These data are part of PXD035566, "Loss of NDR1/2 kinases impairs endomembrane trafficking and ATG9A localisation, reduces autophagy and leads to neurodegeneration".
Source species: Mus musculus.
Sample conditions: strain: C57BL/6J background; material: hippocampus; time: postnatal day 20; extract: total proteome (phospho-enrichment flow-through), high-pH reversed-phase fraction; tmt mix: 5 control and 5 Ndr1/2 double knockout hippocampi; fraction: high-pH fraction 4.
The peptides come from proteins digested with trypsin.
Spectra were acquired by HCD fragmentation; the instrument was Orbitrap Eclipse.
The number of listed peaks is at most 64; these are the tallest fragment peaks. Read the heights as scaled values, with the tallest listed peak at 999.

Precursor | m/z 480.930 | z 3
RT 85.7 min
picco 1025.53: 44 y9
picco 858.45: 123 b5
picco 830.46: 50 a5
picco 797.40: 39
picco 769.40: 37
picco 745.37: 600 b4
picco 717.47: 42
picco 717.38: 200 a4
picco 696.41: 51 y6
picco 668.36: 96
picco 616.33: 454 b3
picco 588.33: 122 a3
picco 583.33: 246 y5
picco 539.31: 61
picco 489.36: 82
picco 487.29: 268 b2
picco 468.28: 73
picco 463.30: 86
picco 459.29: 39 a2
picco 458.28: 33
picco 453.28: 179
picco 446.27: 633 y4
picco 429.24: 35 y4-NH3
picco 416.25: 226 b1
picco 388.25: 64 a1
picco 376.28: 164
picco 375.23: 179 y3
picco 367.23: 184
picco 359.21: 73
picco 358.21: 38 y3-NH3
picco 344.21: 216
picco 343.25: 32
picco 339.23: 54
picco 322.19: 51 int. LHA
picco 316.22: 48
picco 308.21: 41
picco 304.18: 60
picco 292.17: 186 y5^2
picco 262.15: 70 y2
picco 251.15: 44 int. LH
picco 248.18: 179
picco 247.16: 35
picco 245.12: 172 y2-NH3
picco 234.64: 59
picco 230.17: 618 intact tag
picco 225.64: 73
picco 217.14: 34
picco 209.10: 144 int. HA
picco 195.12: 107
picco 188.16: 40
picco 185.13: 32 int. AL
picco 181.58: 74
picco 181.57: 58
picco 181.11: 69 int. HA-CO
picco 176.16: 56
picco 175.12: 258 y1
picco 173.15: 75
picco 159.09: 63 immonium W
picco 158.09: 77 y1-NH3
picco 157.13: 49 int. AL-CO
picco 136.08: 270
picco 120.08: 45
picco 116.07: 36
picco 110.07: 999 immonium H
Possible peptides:
1. [+229.1629]-WAEELHALSR: 0.99
Elemental formula: C62[13C]4H102N17[15N]O18
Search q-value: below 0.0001
Source protein: Protein arginine N-methyltransferase 9 (Prmt9, Q3U3W5)
Measured neutral mass: 1439.768 Da